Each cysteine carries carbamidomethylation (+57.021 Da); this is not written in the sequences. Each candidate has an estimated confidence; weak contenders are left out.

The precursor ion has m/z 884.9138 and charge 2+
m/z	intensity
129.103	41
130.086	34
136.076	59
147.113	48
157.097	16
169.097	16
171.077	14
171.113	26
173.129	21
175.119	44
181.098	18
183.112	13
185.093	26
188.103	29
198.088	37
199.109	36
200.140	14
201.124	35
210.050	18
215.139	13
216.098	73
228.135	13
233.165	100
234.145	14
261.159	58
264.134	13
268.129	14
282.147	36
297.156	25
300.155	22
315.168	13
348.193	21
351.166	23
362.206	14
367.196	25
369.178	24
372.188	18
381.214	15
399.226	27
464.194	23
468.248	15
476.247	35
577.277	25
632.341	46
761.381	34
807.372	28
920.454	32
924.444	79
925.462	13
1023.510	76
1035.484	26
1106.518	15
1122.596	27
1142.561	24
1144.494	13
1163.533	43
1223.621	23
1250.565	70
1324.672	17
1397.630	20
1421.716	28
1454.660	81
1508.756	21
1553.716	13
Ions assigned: {"175.12": "y1", "464.19": "y3", "577.28": "y4", "807.37": "y6", "920.45": "y7", "1035.48": "y8", "1106.52": "y9", "1163.53": "y10", "1250.57": "y11", "1397.63": "y12", "1454.66": "y13", "1553.72": "y14", "216.10": "b2", "315.17": "b3", "372.19": "b4", "198.09": "b2-H2O", "297.16": "b3-H2O", "188.10": "a2", "300.16": "internal-ADL"}
Peptide candidates:
1. NTVGFSGADLTEICQ[Deamidated]R - 0.99
Theoretical neutral mass: 1767.8098 Da
Precursor mass error: +1.9 ppm
Order not fixed by the main ion series: N1-T2, T11-E12, C14-Q15

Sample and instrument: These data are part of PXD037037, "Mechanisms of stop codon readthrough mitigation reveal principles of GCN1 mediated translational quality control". Species in the dataset: Caenorhabditis elegans and Homo sapiens. Protease: trypsin. Fragment spectra were generated by HCD and measured on Q Exactive HF.